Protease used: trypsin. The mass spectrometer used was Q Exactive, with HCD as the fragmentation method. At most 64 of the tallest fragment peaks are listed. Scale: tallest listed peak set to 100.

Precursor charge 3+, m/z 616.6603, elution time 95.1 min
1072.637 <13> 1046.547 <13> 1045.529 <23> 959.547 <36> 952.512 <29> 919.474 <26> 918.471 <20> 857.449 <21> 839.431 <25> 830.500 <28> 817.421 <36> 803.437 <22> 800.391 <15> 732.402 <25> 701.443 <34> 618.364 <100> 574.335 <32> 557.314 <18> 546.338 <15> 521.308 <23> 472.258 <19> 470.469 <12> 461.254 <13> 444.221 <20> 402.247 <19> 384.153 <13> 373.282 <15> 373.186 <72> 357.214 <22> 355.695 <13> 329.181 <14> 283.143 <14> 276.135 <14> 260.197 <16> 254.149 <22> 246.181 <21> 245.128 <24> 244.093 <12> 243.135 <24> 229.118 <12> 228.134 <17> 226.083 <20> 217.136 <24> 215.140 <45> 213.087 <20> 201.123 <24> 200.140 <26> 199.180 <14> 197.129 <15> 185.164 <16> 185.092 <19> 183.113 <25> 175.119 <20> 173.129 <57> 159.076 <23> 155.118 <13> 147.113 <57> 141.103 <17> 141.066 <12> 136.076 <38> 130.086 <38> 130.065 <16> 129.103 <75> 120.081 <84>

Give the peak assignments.
y1 147.113
y2 246.181
y4 521.308
y5 618.364
y6 732.402
y7 803.437
y8 918.471
b2 200.140
b4 461.254
b5 574.335
b7 817.421
b9 1045.529
y1-H2O 129.103
y1-NH3 130.086
y3-NH3 357.214
b2-NH3 183.113
b4-NH3 444.221
b5-NH3 557.314
b7-NH3 800.391
a5 546.338
internal PFQ 373.186
internal PFQV 472.258
F immonium 120.081

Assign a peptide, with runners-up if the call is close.
KAFNIENIDANPFQVK [99%]

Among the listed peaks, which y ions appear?
y1, y2, y4, y5, y6, y7 and y8.

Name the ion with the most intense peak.
m/z 618.364 is labelled y5, which refers to the last 5 residues (PFQVK), charge 1+.

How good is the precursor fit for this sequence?
The m/z calculates to 616.6599, so the error is +0.7 ppm.

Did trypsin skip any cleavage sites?
1, after K1.